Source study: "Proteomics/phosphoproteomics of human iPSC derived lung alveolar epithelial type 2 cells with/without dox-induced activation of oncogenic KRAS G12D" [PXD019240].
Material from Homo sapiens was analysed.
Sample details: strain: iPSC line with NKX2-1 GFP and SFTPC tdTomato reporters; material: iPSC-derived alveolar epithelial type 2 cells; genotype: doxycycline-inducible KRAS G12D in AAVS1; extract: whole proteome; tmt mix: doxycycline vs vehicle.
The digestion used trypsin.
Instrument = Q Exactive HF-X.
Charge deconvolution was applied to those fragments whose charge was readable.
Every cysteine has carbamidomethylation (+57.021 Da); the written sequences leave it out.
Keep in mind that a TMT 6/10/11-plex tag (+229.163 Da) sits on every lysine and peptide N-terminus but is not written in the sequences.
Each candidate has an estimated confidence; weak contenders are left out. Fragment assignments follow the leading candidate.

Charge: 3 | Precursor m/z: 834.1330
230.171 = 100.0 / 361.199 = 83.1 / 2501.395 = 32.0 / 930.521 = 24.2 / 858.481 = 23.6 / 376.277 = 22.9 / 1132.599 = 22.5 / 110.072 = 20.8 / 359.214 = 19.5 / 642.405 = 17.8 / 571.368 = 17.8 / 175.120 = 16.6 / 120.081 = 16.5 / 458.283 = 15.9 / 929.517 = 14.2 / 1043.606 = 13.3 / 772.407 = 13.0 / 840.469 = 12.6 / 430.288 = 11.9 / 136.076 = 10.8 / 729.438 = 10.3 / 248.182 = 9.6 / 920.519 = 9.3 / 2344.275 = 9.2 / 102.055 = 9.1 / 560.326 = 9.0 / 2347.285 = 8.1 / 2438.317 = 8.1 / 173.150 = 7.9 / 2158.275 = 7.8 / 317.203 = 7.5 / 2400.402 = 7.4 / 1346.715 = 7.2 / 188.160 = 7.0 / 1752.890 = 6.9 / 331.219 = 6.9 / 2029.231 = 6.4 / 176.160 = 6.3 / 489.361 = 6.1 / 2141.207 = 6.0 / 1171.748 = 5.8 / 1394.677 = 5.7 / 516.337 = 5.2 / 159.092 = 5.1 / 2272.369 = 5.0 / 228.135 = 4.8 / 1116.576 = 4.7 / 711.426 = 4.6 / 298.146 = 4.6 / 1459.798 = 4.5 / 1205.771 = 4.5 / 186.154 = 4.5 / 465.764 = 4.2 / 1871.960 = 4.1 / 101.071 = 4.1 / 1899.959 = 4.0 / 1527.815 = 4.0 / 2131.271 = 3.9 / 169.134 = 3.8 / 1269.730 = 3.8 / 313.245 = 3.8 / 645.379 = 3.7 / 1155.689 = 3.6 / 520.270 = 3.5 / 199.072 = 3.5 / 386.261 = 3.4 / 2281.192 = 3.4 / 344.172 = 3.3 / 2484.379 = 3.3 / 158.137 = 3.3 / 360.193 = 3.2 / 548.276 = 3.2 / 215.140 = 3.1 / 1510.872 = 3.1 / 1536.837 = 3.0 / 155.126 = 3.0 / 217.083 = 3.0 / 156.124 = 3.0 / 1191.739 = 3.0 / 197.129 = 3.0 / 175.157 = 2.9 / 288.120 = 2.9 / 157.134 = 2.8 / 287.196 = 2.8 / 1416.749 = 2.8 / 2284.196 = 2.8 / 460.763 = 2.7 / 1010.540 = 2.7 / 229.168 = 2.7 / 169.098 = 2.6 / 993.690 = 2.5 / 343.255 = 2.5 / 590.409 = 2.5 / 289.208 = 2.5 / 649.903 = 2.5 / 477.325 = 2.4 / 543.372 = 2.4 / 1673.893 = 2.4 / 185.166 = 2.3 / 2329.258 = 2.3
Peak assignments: 230.171 [cleaved tag], 361.199 [y2], 858.481 [b6], 1132.599 [y7], 359.214 [b1], 642.405 [b4], 571.368 [b3], 175.120 [y1], 458.283 [b2], 929.517 [b7], 772.407 [int PDKSD], 840.469 [b6-H2O], 430.288 [a2], 729.438 [b5], 920.519 [y5], 102.055 [immonium E], 560.326 [int DKS], 331.219 [a1], 159.092 [immonium W], 711.426 [b5-H2O], 1269.730 [b10], 1155.689 [b9], 344.172 [y2-NH3], 288.120 [int ASE], 460.763 [y5^2+], 543.372 [a3]
Peptide: EVLASEAILNVPDKSDWR
Match probability: 99%
Modifications: only the fixed ones | Formula: C106[13C]8H184N26[15N]2O34 | Intensity explained: 51% | Protein match: CWF19-like protein 1 (CWF19L1, Q69YN2) | Taxon: Homo sapiens | Observed mass: 2499.377 Da